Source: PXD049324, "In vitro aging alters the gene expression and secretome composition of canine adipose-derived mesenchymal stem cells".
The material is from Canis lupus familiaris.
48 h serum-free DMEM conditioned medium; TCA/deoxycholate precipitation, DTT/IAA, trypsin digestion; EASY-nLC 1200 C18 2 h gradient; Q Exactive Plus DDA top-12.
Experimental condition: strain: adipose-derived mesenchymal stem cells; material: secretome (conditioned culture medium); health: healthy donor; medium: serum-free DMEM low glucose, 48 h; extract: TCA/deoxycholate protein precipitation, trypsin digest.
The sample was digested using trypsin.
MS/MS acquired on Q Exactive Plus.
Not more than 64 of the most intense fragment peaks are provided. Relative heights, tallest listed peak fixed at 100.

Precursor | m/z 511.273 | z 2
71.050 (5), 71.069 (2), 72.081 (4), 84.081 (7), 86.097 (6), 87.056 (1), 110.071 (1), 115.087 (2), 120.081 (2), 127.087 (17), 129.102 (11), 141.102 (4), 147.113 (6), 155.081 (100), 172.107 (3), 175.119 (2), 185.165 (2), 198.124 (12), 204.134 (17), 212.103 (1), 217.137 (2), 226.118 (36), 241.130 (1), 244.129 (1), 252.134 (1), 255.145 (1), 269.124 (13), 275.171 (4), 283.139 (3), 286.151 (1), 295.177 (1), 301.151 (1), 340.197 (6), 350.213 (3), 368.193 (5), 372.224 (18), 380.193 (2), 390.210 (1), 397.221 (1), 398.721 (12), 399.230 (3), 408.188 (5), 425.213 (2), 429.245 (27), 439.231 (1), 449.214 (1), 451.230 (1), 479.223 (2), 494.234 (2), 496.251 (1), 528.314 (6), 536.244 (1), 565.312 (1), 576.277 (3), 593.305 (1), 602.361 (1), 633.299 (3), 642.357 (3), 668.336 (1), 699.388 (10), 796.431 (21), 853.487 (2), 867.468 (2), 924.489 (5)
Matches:
1. PGAPGNVGPAGK: almost certain, 99%
Formula: C44H72N14O14
Theoretical neutral mass: 1020.5352 Da
Intensity explained: 81%
Bond coverage: 10 of 11
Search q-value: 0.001
From protein: Collagen alpha-2(I) chain (COL1A2, O46392)
Position in protein: 453-464
Peak annotations:
71.050 5 ?
71.069 2 ?
72.081 4 imm. V
84.081 7 imm. K-NH3
86.097 6 ?
87.056 1 imm. N
110.071 1 ?
115.087 2 ?
120.081 2 ?
127.087 17 a2
129.102 11 y1-H2O
141.102 4 ?
147.113 6 y1
155.081 100 b2
172.107 3 ?
175.119 2 ?
185.165 2 ?
198.124 12 a3
204.134 17 y2
212.103 1 ?
217.137 2 ?
226.118 36 b3
241.130 1 ?
244.129 1 ?
252.134 1 ?
255.145 1 ?
269.124 13 int(PGN)
275.171 4 y3
283.139 3 int(GAPG)
286.151 1 ?
295.177 1 ?
301.151 1 ?
340.197 6 ?
350.213 3 ?
368.193 5 int(PGNV)
372.224 18 y4
380.193 2 b5
390.210 1 y9-NH3^2+
397.221 1 ?
398.721 12 y9^2+
399.230 3 ?
408.188 5 ?
425.213 2 int(PGNVG)
429.245 27 y5
439.231 1 ?
449.214 1 ?
451.230 1 ?
479.223 2 ?
494.234 2 b6
496.251 1 ?
528.314 6 y6
536.244 1 ?
565.312 1 a7
576.277 3 b7-NH3
593.305 1 b7
602.361 1 ?
633.299 3 b8-NH3
642.357 3 y7
668.336 1 ?
699.388 10 ?
796.431 21 y9
853.487 2 ?
867.468 2 y10
924.489 5 y11